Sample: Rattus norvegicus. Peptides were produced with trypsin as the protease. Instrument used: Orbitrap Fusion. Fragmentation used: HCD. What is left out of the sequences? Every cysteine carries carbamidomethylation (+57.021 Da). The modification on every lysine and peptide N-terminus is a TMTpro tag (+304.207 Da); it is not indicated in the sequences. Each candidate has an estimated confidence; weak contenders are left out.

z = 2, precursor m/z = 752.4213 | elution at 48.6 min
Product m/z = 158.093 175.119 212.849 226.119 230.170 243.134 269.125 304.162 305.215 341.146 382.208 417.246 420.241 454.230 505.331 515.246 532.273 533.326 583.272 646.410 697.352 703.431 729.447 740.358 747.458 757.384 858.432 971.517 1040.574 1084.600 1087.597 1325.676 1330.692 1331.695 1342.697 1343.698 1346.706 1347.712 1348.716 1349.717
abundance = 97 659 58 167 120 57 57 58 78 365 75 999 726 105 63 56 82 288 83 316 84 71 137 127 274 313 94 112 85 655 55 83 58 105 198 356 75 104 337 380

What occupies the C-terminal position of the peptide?
Arginine, i.e. R.

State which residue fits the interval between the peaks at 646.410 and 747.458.
The observed gap, 101.048, agrees with the residue mass of threonine (T), 101.048.

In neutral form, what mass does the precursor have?
The expression (m/z − 1.00728) × 2 evaluates to 1502.828 Da.

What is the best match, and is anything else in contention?
DILTPQDLER
Reliability: confident

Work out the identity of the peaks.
{"y3+": 417.246, "b1+": 420.241, "y1+": 175.119, "y9+": 1084.600, "internal PQD": 341.146, "b3+": 646.410, "y6+": 757.384, "b2+": 533.326, "b4+": 747.458, "internal PQ": 226.119, "b4-H2O+": 729.447, "y6-NH3+": 740.358, "y8+": 971.517, "internal PQDL": 454.230, "y1-NH3+": 158.093, "y7+": 858.432, "internal PQDLE": 583.272, "y4+": 532.273, "cleaved tag": 305.215, "a2+": 505.331, "y2+": 304.162, "internal LE": 243.134, "y4-NH3+": 515.246, "b7+": 1087.597}